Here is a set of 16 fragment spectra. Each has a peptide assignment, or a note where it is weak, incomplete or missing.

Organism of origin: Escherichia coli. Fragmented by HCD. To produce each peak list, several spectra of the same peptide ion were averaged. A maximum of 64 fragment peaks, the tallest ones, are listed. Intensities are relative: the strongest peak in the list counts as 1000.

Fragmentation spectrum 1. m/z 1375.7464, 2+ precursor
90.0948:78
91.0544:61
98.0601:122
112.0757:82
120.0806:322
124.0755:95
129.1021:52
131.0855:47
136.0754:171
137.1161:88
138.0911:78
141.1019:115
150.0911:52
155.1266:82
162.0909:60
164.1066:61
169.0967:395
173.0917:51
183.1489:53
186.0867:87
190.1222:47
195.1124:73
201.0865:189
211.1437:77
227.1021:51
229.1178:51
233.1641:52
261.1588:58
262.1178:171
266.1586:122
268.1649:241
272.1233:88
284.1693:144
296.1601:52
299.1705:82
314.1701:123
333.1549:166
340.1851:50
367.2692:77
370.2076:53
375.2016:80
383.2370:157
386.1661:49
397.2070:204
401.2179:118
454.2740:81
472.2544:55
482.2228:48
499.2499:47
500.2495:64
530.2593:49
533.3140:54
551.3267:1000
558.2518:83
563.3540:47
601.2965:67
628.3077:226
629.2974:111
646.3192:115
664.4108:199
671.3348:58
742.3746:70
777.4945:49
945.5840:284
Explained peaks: 155.1266 (y1 +K[Label:13C(6)15N(2)]) | 284.1693 (y2 +E) | 383.2370 (y3 +V) | 454.2740 (y4 +A) | 551.3267 (y5 +P) | 664.4108 (y6 +L) | 777.4945 (y7 +L) | 945.5840 (y9 +PA) | 201.0865 (b2 +EA) | 314.1701 (b3 +L) | 646.3192 (b6 +FNA) | 137.1161 (y1-18) | 266.1586 (y2-18) | 533.3140 (y5-18) | 296.1601 (b3-18) | 558.2518 (b5-17) | 628.3077 (b6-18) | 629.2974 (b6-17) | 742.3746 (b7-17) | 173.0917 (a2) | 141.1019 (int. PA-28) | 169.0967 (int. PA) | 183.1489 (int. LP-28) | 186.0867 (int. NA) | 211.1437 (int. LP) | 229.1178 (int. VE) | 233.1641 (int. LF-28) | 261.1588 (int. LF) | 262.1178 (int. FN) | 268.1649 (int. PAV) | 299.1705 (int. NAI) | 333.1549 (int. FNA) | 370.2076 (int. NAIA) | 375.2016 (int. LFN) | 397.2070 (int. PAVE) | 563.3540 (int. PALLPA) | 120.0806 (imm(F)) | 136.0754 (imm(Y))
Match: EALFNAIAAYASNIENLPALLPAVEK[Label:13C(6)15N(2)], good
Monoisotopic mass: 2749.4782 Da

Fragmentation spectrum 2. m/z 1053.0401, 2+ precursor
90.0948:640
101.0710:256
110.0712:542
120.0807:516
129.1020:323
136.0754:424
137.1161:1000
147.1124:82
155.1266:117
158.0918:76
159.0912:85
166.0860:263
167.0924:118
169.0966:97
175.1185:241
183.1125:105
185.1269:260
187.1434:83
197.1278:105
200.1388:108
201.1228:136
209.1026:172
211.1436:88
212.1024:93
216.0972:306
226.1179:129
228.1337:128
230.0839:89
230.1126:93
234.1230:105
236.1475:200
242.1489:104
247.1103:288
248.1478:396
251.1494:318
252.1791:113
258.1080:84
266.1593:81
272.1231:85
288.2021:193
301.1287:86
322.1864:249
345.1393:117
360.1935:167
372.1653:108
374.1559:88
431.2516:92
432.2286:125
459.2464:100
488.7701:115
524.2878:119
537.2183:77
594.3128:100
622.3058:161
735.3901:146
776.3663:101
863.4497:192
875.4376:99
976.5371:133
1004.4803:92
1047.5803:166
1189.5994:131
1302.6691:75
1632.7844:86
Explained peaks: 175.1185 (y1 +R) | 776.3663 (y6) | 875.4376 (y7 +V) | 1004.4803 (y8 +E) | 1189.5994 (y10 +GK) | 1302.6691 (y11 +L) | 1632.7844 (y15) | 247.1103 (b2 +VM[Oxidation]) | 360.1935 (b3 +L) | 158.0918 (y1-17) | 183.1125 (b2-64) | 101.0710 (imm(Q))
Match: VM[Oxidation]LLGSGELGKEVAIEC[Carbamidomethyl]QR, good
Monoisotopic mass: 2104.0657 Da

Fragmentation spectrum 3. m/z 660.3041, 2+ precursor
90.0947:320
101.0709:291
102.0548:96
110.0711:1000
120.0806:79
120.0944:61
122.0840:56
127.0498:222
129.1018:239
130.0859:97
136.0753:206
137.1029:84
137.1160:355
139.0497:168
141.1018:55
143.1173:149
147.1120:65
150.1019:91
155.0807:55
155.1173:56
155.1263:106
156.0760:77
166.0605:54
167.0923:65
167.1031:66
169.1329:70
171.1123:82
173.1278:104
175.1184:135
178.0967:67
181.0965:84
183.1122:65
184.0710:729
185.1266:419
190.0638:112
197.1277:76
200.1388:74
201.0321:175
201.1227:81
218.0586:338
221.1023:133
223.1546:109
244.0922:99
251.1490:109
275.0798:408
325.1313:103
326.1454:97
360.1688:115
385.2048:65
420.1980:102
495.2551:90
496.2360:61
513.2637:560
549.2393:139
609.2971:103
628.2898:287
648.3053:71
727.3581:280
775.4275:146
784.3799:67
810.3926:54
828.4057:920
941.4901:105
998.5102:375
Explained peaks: 218.0586 (b2 +GC[Carbamidomethyl]) | 275.0798 (b3 +G) | 190.0638 (a2) | 101.0709 (imm(Q))
Match: GC[Carbamidomethyl]GITVDQAE[Carbamidomethyl]R[Carbamidomethyl], speculative; or GC[Carbamidomethyl]GITVD[Carbamidomethyl]QAER[Carbamidomethyl], speculative

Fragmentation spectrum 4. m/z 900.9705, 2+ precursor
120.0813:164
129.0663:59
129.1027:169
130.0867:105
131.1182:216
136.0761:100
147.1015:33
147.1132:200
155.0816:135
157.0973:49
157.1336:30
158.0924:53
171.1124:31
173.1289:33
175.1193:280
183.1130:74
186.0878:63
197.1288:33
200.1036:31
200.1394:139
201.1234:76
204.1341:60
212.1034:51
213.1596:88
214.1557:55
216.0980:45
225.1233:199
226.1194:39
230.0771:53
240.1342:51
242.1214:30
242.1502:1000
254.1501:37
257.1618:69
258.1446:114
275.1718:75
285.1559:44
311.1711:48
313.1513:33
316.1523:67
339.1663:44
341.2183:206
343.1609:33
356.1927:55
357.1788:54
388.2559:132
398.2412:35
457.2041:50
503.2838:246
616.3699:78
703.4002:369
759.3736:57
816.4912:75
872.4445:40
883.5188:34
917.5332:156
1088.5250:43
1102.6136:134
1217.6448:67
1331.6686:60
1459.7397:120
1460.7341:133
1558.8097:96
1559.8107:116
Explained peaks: 147.1132 (y1 +K) | 703.4002 (y5) | 816.4912 (y6 +I) | 917.5332 (y7 +T) | 1460.7341 (y13) | 1559.8107 (y14 +V) | 242.1502 (b2 +IQ) | 341.2183 (b3 +V) | 398.2412 (b4 +G) | 129.1027 (y1-18) | 130.0867 (y1-17) | 225.1233 (b2-17) | 214.1557 (a2) | 285.1559 (int. QVG) | 356.1927 (int. QVGA)
Match: IQVGANDGETIT[GG]IDLK, good
Monoisotopic mass: 1799.9265 Da

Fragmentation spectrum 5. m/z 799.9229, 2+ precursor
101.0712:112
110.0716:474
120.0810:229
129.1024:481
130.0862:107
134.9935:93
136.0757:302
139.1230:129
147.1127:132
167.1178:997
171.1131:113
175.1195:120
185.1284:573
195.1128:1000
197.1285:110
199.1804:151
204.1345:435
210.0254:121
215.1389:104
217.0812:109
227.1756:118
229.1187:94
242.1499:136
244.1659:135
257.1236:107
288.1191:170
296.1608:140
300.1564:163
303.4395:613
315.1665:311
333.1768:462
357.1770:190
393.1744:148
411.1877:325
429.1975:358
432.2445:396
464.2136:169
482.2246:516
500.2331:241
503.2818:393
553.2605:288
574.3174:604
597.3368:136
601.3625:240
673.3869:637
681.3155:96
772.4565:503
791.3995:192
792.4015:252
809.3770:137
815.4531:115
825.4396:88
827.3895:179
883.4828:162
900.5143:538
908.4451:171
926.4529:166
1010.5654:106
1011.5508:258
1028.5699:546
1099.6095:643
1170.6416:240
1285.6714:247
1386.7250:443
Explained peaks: 147.1127 (y1 +K) | 204.1345 (y2 +G) | 333.1768 (y3 +E) | 432.2445 (y4 +V) | 503.2818 (y5 +A) | 574.3174 (y6 +A) | 673.3869 (y7 +V) | 772.4565 (y8 +V) | 900.5143 (y9 +Q) | 1028.5699 (y10 +Q) | 1099.6095 (y11 +A) | 1170.6416 (y12 +A) | 1285.6714 (y13 +D) | 1386.7250 (y14 +T) | 429.1975 (b4) | 500.2331 (b5 +A) | 827.3895 (b8 +AQQ) | 926.4529 (b9 +V) | 129.1024 (y1-18) | 130.0862 (y1-17) | 315.1665 (y3-18) | 883.4828 (y9-17) | 1010.5654 (y10-18) | 1011.5508 (y10-17) | 195.1128 (b2-18) | 296.1608 (b3-18) | 411.1877 (b4-18) | 482.2246 (b5-18) | 553.2605 (b6-18) | 681.3155 (b7-18) | 809.3770 (b8-18) | 908.4451 (b9-18) | 185.1284 (a2) | 171.1131 (int. VA) | 197.1285 (int. LT-18) | 215.1389 (int. LT) | 217.0812 (int. TD) | 229.1187 (int. VE) | 242.1499 (int. VAA) | 257.1236 (int. QQ) | 288.1191 (int. TDA) | 300.1564 (int. AVE) | 357.1770 (int. AVEG) | 101.0712 (imm(Q))
Match: [Acetyl]-GLTDAAQQVVAAVEGK, firm
Monoisotopic mass: 1597.8312 Da

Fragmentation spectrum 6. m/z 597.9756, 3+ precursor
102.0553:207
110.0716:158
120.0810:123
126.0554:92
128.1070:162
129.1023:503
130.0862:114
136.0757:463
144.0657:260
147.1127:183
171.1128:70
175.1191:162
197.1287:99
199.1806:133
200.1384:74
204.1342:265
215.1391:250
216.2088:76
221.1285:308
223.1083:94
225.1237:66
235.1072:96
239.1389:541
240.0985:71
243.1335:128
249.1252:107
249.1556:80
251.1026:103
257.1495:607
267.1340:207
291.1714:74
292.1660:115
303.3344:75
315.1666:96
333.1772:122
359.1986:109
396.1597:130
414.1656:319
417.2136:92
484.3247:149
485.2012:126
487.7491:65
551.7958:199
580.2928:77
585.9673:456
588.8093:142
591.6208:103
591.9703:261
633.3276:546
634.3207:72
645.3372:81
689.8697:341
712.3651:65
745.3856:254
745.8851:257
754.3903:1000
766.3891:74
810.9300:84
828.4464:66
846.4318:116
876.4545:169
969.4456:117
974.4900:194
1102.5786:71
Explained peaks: 147.1127 (y1 +K) | 204.1342 (y2 +G) | 333.1772 (y3 +E) | 359.1986 (y6^2 +LRD) | 846.4318 (y7 +E) | 974.4900 (y8 +Q) | 487.7491 (y8^2) | 1102.5786 (y9 +K) | 551.7958 (y9^2) | 633.3276 (y10^2 +Y) | 689.8697 (y11^2 +I) | 754.3903 (y12^2 +E) | 810.9300 (y13^2 +I) | 129.1023 (y1-18) | 130.0862 (y1-17) | 315.1666 (y3-18) | 745.3856 (y12-18^2) | 745.8851 (y12-17^2) | 267.1340 (b2-18) | 144.0657 (a1) | 257.1495 (a2) | 591.9703 (parent-18^3) | 215.1391 (int. IE-28) | 225.1237 (int. IE-18) | 243.1335 (int. IE) | 292.1660 (int. YK) | 102.0553 (imm(E)) | 136.0757 (imm(Y))
Match: [Acetyl]-EIEIYKQELRDEGK, firm
Monoisotopic mass: 1790.9050 Da

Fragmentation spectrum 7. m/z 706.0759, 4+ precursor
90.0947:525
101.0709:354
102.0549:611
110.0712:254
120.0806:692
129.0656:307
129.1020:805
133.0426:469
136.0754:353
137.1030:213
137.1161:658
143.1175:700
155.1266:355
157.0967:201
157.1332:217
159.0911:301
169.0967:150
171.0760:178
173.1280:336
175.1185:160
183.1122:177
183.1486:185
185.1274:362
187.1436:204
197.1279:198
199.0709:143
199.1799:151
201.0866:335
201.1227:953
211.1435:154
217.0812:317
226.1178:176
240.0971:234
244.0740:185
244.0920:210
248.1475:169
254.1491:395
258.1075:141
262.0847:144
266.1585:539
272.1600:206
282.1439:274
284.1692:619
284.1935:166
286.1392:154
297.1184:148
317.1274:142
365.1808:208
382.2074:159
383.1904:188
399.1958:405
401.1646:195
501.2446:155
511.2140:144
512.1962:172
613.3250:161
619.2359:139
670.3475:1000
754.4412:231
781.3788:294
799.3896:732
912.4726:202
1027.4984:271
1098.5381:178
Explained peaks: 157.0967 (b2 +GV) | 317.1274 (b3 +C[Carbamidomethyl]) | 129.1020 (a2) | 102.0549 (imm(E)) | 133.0426 (imm(C(cam)))
Match: GVC[Carbamidomethyl]TLEDLAEQ[Deamidated]GIDDLADIEGLTDEK[Deamidated], tentative

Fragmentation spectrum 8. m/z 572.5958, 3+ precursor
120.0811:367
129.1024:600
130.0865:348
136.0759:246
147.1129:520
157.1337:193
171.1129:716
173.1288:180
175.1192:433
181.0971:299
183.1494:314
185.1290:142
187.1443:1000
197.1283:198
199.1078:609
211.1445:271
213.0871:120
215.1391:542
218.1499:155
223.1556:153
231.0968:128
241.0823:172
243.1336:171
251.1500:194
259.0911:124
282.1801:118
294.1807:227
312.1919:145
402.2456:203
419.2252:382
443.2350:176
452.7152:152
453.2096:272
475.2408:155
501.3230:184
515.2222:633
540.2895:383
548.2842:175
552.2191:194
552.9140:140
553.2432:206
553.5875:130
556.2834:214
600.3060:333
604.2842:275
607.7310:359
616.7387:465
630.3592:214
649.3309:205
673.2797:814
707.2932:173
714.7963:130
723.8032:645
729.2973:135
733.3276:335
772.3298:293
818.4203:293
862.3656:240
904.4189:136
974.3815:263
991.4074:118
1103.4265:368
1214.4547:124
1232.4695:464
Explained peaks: 147.1129 (y1 +K) | 218.1499 (y2 +A) | 419.2252 (y5 +GSG) | 556.2834 (y6 +H) | 211.1445 (b2 +IP) | 312.1919 (b3 +T) | 129.1024 (y1-18) | 130.0865 (y1-17) | 294.1807 (b3-18) | 183.1494 (a2)
Match: IPTLEEC[Carbamidomethyl]DVCHGSGAK, good
Monoisotopic mass: 1714.7655 Da

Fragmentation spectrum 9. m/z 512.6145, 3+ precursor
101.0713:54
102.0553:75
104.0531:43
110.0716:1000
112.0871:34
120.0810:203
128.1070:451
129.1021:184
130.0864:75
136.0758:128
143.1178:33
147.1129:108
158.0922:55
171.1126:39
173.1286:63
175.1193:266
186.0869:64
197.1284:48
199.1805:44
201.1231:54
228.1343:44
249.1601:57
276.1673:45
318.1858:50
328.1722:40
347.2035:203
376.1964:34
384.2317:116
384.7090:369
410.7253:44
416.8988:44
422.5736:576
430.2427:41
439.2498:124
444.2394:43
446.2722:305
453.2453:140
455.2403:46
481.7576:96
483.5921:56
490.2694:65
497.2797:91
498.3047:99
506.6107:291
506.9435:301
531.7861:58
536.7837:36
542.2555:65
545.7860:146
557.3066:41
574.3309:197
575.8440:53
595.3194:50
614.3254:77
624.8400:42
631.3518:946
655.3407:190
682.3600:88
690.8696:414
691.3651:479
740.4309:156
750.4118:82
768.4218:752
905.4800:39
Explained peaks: 175.1193 (y1 +R) | 276.1673 (y2 +T) | 347.2035 (y3 +A) | 446.2722 (y4 +V) | 574.3309 (y5 +Q) | 631.3518 (y6 +G) | 575.8440 (y10^2) | 384.2317 (y10^3) | 422.5736 (y11^3 +D) | 690.8696 (y12^2 +D) | 542.2555 (b4) | 655.3407 (b5 +L) | 328.1722 (b5^2) | 768.4218 (b6 +I) | 905.4800 (b7 +H) | 453.2453 (b7^2) | 481.7576 (b8^2 +G) | 545.7860 (b9^2 +Q) | 595.3194 (b10^2 +V) | 158.0922 (y1-17) | 557.3066 (y5-17) | 614.3254 (y6-17) | 624.8400 (y11-17^2) | 682.3600 (y12-17^2) | 750.4118 (b6-18) | 444.2394 (b7-18^2) | 536.7837 (b9-18^2) | 128.1070 (a1) | 740.4309 (a6) | 506.6107 (parent-18^3) | 506.9435 (parent-17^3) | 143.1178 (int. VA-28) | 171.1126 (int. VA) | 186.0869 (int. GQ) | 228.1343 (int. QV) | 498.3047 (int. DRLI) | 101.0713 (imm(Q)) | 110.0716 (imm(H)) | 112.0871 (imm(R-17)) | 691.3651 (y12^2 isotope)
Match: [Acetyl]-IDDRLIHGQVATR, firm
Monoisotopic mass: 1534.8216 Da

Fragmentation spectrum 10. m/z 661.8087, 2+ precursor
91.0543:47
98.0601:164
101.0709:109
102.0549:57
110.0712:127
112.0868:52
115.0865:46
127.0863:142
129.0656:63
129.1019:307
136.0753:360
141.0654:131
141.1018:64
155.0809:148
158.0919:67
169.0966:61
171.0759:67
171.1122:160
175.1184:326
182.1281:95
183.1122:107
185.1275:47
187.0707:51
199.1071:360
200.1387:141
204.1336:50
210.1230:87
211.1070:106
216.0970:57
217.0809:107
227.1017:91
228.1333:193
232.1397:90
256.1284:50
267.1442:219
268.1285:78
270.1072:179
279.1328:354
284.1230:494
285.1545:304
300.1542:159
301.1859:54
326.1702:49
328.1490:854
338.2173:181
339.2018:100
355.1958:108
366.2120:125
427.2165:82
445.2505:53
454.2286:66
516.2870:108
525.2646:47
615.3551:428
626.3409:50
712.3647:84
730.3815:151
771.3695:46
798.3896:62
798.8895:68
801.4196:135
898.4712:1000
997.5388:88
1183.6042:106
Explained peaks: 175.1184 (y1 +R) | 445.2505 (y4 +AQA) | 516.2870 (y5 +A) | 615.3551 (y6 +V) | 730.3815 (y7 +D) | 801.4196 (y8 +A) | 898.4712 (y9 +P) | 997.5388 (y10 +V) | 158.0919 (y1-17) | 712.3647 (y7-18) | 141.0654 (b2-18) | 284.1230 (int. PAD) | 454.2286 (int. PADVA) | 525.2646 (int. PADVAA) | 101.0709 (imm(Q)) | 112.0868 (imm(R-17))
Match: TGEVPADVAAQAR with a potassium ion in place of a proton (+37.956 Da); the site is not settled, firm

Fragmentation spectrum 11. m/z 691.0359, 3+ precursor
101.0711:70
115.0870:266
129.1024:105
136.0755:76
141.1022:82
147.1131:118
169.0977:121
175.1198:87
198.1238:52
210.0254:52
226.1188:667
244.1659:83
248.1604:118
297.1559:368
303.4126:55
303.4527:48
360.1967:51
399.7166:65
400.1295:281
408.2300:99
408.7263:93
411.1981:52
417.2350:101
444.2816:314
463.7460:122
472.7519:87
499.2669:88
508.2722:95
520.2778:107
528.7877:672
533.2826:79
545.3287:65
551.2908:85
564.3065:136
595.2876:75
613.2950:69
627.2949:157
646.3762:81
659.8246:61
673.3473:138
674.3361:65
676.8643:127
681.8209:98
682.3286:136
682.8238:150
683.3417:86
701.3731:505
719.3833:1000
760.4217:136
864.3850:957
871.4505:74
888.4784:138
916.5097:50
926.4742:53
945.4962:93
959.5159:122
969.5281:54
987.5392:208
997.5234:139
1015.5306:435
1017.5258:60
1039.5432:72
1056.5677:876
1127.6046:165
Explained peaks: 147.1131 (y1 +K) | 248.1604 (y2 +T) | 444.2816 (y4 +PV) | 545.3287 (y5 +T) | 646.3762 (y6 +T) | 760.4217 (y7 +N) | 888.4784 (y8 +Q) | 959.5159 (y9 +A) | 1056.5677 (y10 +P) | 528.7877 (y10^2) | 1127.6046 (y11 +A) | 564.3065 (y11^2) | 676.8643 (y13^2 +PQ) | 551.2908 (b5) | 719.3833 (b7 +PA) | 360.1967 (b7^2) | 408.7263 (b8^2 +P) | 472.7519 (b9^2 +Q) | 1015.5306 (b10 +A) | 508.2722 (b10^2) | 129.1024 (y1-18) | 871.4505 (y8-17) | 1039.5432 (y10-17) | 520.2778 (y10-17^2) | 533.2826 (b5-18) | 701.3731 (b7-18) | 399.7166 (b8-18^2) | 463.7460 (b9-18^2) | 997.5234 (b10-18) | 499.2669 (b10-18^2) | 987.5392 (a10) | 141.1022 (int. PA-28) | 169.0977 (int. PA) | 198.1238 (int. PQ-28) | 226.1188 (int. PQ) | 297.1559 (int. APQ) | 411.1981 (int. PAQN) | 613.2950 (int. PAQNTT) | 101.0711 (imm(Q))
Match: [Carboxymethyl]-APRPAPAPQAPAQNTTPVTK, firm
Monoisotopic mass: 2070.0858 Da

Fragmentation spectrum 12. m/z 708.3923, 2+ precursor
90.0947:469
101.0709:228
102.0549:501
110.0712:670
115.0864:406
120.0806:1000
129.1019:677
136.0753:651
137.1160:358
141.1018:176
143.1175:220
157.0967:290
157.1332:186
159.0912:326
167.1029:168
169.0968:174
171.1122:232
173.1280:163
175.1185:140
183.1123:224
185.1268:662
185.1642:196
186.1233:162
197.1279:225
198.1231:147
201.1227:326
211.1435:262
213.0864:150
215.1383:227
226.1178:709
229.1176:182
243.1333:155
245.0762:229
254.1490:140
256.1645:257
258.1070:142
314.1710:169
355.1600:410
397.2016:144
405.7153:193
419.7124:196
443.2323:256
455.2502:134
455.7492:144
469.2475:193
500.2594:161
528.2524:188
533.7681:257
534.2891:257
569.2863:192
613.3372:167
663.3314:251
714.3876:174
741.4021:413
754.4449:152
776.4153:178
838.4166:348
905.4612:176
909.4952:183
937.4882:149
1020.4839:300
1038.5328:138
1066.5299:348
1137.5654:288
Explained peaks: 443.2323 (y5) | 613.3372 (y7 +GL) | 714.3876 (y8 +T) | 157.0967 (b2 +GV) | 256.1645 (b3 +V) | 137.1160 (y1-18) | 129.1019 (a2) | 120.0806 (imm(F)) | 159.0912 (imm(W))
Match: GVVLWFTGLSGSGK[Label:13C(6)15N(2)], good
Monoisotopic mass: 1414.7700 Da

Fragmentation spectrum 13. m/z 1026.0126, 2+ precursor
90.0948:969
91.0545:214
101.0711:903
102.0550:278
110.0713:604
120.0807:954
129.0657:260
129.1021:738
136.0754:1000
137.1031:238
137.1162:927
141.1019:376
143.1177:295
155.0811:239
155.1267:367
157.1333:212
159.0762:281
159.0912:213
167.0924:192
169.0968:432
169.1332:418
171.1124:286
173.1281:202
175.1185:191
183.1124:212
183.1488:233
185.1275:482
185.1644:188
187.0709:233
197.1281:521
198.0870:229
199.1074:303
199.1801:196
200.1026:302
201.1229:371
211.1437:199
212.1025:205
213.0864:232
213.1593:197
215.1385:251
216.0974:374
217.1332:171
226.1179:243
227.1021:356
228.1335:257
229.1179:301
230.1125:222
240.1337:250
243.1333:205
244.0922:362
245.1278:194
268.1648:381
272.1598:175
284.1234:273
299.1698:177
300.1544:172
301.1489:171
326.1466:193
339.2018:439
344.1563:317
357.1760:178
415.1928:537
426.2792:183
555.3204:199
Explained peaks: 216.0974 (b2 +NT) | 344.1563 (b3 +Q) | 415.1928 (b4 +A) | 198.0870 (b2-18) | 326.1466 (b3-18) | 101.0711 (imm(Q)) | 102.0550 (imm(E)) | 120.0807 (imm(F))
Match: NTQAVLDGSLDQ[Deamidated]FIEASLK[Deamidated], tentative

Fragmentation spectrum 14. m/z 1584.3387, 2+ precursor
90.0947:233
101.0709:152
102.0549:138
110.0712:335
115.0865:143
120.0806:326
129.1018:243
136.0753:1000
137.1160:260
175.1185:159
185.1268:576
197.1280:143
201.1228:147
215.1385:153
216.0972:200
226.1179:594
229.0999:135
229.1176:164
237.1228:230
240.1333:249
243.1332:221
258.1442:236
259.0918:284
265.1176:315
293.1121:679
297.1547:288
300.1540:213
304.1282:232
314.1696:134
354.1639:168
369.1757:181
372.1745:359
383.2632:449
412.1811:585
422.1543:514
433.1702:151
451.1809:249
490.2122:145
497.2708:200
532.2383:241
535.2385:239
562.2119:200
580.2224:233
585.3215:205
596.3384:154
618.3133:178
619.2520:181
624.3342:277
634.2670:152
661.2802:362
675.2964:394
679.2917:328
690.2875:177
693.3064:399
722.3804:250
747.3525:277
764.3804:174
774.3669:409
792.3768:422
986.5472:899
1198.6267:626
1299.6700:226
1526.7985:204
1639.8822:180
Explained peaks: 185.1268 (y1 +R[Label:13C(6)15N(4)]) | 383.2632 (y3 +VV) | 585.3215 (y5 +SD) | 722.3804 (y6 +H) | 986.5472 (y8 +K[Label:13C(6)15N(2)]Q) | 1198.6267 (y10 +PD) | 1299.6700 (y11 +T) | 1526.7985 (y13 +NL) | 1639.8822 (y14 +I) | 258.1442 (b3 +VGT) | 679.2917 (b6 +YEE) | 792.3768 (b7 +L) | 240.1333 (b3-18) | 532.2383 (b5-18) | 661.2802 (b6-18) | 774.3669 (b7-18) | 129.1018 (a2) | 764.3804 (a7) | 197.1280 (int. LT-18) | 201.1228 (int. DL-28) | 215.1385 (int. LT) | 226.1179 (int. PQ) | 229.1176 (int. DL) | 237.1228 (int. TY-28) | 243.1332 (int. EL) | 259.0918 (int. EE) | 265.1176 (int. TY) | 293.1121 (int. YE) | 297.1547 (int. PQA) | 300.1540 (int. ADL) | 314.1696 (int. DVV) | 354.1639 (int. EEL-18) | 372.1745 (int. EEL) | 412.1811 (int. PQAD) | 422.1543 (int. YEE) | 451.1809 (int. GTYE) | 535.2385 (int. YEEL) | 624.3342 (int. PQADLV) | 101.0709 (imm(Q)) | 102.0549 (imm(E)) | 110.0712 (imm(H)) | 136.0753 (imm(Y))
Match: VGTYEELIPQADLVINLTPDK[Label:13C(6)15N(2)]QHSDVVR[Label:13C(6)15N(4)], good
Monoisotopic mass: 3166.6629 Da

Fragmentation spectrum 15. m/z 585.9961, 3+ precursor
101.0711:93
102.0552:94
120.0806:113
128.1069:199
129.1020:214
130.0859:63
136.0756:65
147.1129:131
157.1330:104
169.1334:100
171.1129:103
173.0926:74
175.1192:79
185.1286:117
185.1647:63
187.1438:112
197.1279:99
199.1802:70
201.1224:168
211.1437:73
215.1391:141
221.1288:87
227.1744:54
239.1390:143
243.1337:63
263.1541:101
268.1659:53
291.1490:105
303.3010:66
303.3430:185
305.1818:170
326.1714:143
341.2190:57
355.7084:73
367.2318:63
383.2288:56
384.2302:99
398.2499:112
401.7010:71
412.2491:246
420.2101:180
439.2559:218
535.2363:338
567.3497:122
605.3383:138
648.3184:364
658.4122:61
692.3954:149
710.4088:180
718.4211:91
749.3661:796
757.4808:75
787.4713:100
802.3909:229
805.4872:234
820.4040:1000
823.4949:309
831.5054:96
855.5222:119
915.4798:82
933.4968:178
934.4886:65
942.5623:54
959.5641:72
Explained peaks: 147.1129 (y1 +K) | 305.1818 (y3 +SA) | 420.2101 (y4 +D) | 535.2363 (y5 +D) | 648.3184 (y6 +L) | 749.3661 (y7 +T) | 820.4040 (y8 +A) | 933.4968 (y9 +I) | 215.1391 (b2 +LT) | 710.4088 (b6) | 355.7084 (b6^2) | 823.4949 (b7 +L) | 412.2491 (b7^2) | 129.1020 (y1-18) | 130.0859 (y1-17) | 201.1224 (y2-17) | 802.3909 (y8-18) | 401.7010 (y8-18^2) | 915.4798 (y9-18) | 197.1279 (b2-18) | 367.2318 (b3-18) | 692.3954 (b6-18) | 805.4872 (b7-18) | 187.1438 (a2) | 157.1330 (int. IA-28) | 173.0926 (int. AT) | 185.1286 (int. IA) | 199.1802 (int. LI-28) | 227.1744 (int. LI) | 243.1337 (int. EL) | 268.1659 (int. K[Acetyl]P) | 326.1714 (int. PVE) | 439.2559 (int. PVEL) | 102.0552 (imm(E)) | 934.4886 (y9 isotope)
Match: LTK[Acetyl]PVELIATLDDSAK, fair; or [Acetyl]-LTKPVELIATLDDSAK, speculative

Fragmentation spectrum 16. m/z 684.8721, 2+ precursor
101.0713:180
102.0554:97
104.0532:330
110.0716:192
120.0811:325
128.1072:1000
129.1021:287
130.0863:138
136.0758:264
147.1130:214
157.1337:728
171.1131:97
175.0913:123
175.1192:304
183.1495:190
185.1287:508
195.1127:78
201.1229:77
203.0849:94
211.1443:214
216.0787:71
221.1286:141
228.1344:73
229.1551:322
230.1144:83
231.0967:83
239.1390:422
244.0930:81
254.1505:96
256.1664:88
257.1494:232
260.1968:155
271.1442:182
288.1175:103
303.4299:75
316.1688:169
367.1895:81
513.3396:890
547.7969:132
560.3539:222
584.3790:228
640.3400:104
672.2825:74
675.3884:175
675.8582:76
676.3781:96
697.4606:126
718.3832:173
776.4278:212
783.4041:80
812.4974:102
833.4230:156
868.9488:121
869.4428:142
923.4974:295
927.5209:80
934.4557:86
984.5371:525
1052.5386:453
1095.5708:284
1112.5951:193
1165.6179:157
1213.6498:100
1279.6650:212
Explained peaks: 147.1130 (y1 +K) | 260.1968 (y2 +L) | 513.3396 (y5 +PGV) | 584.3790 (y6 +A) | 697.4606 (y7 +L) | 927.5209 (y9 +DD) | 984.5371 (y10 +G) | 1112.5951 (y11 +Q) | 1213.6498 (y12 +T) | 257.1494 (b2 +[Acetyl]-IT) | 672.2825 (b6) | 129.1021 (y1-18) | 130.0863 (y1-17) | 1095.5708 (y11-17) | 547.7969 (y11-18^2) | 239.1390 (b2-18) | 128.1072 (a1) | 229.1551 (a2) | 157.1337 (int. LA-28) | 185.1287 (int. LA) | 230.1144 (int. TQ) | 254.1505 (int. PGV) | 101.0713 (imm(Q))
Match: [Acetyl]-ITQGDDLAPGVLK, firm
Monoisotopic mass: 1367.7296 Da